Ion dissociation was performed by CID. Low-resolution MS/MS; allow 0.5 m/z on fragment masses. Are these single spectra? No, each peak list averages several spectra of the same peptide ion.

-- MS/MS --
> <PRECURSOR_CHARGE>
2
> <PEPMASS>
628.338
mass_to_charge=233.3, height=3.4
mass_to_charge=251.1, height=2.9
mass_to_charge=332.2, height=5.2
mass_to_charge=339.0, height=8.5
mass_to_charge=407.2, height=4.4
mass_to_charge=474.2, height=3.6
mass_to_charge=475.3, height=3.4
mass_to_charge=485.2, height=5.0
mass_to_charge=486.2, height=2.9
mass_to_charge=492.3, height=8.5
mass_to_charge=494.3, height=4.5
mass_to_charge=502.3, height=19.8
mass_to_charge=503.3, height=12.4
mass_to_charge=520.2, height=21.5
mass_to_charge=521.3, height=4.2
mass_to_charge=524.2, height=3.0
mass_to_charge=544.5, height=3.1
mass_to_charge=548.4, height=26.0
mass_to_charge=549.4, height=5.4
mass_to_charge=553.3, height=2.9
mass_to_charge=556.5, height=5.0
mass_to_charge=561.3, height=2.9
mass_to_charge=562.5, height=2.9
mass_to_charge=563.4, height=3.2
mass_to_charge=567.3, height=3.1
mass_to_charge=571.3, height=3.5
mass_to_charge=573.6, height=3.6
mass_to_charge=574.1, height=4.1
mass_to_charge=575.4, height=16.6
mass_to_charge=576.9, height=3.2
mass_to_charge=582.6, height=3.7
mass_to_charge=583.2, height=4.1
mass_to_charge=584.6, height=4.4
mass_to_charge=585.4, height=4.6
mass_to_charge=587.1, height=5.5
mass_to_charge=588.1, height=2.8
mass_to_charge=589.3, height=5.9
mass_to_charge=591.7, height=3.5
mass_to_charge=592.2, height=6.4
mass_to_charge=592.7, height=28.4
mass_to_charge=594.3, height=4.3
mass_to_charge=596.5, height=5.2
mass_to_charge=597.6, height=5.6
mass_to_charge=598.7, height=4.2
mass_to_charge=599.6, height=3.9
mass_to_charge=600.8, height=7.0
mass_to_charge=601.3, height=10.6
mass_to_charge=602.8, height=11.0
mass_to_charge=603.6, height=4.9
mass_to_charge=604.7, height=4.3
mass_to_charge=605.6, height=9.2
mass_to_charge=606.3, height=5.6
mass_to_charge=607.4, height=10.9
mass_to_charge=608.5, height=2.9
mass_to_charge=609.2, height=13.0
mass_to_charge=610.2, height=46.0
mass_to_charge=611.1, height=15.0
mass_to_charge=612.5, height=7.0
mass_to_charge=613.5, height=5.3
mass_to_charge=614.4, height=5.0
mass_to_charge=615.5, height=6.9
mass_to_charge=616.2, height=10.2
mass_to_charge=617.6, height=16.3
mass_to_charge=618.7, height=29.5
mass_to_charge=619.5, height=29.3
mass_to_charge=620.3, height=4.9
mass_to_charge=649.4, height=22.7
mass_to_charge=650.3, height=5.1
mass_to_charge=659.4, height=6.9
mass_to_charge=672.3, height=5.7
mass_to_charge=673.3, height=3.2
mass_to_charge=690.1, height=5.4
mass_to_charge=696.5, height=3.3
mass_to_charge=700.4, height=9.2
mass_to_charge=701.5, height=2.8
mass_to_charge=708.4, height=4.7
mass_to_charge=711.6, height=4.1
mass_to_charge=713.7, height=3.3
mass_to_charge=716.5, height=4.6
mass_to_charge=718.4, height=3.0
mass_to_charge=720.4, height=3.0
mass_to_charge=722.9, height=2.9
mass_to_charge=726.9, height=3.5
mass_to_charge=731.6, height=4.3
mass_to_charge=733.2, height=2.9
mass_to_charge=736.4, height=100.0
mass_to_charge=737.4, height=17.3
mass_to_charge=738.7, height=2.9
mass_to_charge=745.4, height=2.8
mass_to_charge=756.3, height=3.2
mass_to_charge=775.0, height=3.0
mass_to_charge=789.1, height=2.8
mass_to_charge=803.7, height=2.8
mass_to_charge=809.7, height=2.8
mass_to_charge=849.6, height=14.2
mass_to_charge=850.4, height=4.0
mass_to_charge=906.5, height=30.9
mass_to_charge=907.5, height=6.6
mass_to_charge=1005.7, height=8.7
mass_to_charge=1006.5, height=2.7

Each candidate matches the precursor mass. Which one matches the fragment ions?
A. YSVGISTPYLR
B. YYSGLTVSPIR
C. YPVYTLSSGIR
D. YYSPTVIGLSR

Candidate A, YSVGISTPYLR. Per candidate, the matched b and y ions number 12 for A, 3 for B, 2 for C and 3 for D.

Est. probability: 99%
Assignments:
- b_2, 251.1
- b_3-18, 332.2
- b_4, 407.2
- a_5, 492.3
- b_5-18, 502.3
- b_5, 520.2
- b_5 M+1, 521.3
- y_4, 548.4
- y_4 M+1, 549.4
- b_6-18, 589.3
- b_6, 607.4
- b_6 M+1, 608.5
- y_5, 649.4
- y_5 M+1, 650.3
- b_7, 708.4
- y_6-18, 718.4
- y_6, 736.4
- y_6 M+1, 737.4
- y_7, 849.6
- y_7 M+1, 850.4
- y_8, 906.5
- y_8 M+1, 907.5
- y_9, 1005.7